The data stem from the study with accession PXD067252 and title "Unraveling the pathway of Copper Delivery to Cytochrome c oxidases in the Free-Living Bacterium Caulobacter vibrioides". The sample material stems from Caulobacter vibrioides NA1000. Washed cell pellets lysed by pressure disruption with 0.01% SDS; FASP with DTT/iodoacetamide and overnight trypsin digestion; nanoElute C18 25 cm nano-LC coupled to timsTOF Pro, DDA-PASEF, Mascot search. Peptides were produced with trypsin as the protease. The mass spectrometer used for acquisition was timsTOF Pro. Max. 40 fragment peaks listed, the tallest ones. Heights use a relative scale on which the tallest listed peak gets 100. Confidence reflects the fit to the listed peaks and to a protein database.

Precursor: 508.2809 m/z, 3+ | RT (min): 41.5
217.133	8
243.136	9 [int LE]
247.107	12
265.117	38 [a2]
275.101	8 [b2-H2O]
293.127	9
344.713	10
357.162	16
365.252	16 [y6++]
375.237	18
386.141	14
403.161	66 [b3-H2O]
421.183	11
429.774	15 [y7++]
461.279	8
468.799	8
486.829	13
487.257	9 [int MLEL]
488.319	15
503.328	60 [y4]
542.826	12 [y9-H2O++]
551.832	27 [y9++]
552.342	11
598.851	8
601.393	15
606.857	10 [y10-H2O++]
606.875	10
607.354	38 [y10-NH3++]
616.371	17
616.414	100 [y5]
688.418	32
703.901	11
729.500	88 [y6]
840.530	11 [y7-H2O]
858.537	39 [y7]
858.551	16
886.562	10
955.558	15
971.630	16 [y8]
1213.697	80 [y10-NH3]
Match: EYQMLELLSLRK (prob. 99%)
Elemental formula: C68H115N17O20S
Intensity explained: 69%
Bonds covered: 6 of 11
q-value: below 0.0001
Source protein: Cell cycle transcriptional regulator CtrA (ctrA, B8H358)
Organism: Caulobacter vibrioides
Residues the ladder does not order: E1-Q3, S9-K12